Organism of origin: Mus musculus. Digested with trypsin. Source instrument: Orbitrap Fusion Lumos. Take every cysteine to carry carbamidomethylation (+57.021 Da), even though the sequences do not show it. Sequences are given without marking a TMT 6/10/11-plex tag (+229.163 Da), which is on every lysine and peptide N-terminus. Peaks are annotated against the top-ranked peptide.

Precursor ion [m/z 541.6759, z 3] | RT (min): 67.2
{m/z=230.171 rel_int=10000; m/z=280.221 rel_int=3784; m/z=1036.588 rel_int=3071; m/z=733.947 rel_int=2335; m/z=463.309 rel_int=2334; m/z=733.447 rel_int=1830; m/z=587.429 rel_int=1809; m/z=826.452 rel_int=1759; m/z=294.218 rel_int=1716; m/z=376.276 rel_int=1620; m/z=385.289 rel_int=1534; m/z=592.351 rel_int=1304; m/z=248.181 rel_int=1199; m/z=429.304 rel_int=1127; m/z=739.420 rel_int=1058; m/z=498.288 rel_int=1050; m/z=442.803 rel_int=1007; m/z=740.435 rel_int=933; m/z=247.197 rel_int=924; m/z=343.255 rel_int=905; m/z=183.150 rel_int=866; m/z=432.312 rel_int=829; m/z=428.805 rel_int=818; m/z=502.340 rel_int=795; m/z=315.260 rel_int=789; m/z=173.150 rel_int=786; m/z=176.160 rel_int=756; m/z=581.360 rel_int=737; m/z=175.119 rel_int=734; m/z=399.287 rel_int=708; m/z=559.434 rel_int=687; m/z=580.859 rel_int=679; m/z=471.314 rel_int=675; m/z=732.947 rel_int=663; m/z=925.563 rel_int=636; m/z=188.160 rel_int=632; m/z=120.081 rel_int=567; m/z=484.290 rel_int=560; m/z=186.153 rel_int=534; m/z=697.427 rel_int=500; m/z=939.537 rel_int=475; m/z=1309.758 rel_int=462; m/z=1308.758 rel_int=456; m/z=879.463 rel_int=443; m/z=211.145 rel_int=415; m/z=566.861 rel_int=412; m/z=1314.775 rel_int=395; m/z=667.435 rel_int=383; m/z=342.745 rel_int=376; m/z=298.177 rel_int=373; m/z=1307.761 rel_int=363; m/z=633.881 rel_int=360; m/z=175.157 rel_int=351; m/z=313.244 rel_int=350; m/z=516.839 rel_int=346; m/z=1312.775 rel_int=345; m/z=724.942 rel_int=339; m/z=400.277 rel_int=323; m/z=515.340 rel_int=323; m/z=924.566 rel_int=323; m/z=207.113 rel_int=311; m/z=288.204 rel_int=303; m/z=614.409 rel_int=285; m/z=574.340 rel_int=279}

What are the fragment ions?
y1 +K at 376.276, y2 +S at 463.309, y3 +E at 592.351, y4 +F at 739.420, y5 +S at 826.452, y6 +L at 939.537, y7 +P at 1036.588, b1 +K at 587.429, b1++ at 294.218, b2++ +P at 342.745, b3++ +L at 399.287, b4++ +S at 442.803, b6++ +FE at 580.859, y3-H2O at 574.340, a1 at 559.434, int PLS at 298.177, immonium F at 120.081, cleaved tag at 230.171, b6++ M+1 at 581.360

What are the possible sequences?
KPLSFESK [99%]

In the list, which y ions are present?
y1, y2, y3, y4, y5, y6 and y7.

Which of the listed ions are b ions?
b1, b2, b3, b4 and b6.

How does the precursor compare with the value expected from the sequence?
The mass error is +2.9 ppm, as the calculated m/z is 541.6743.

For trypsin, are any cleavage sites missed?
No.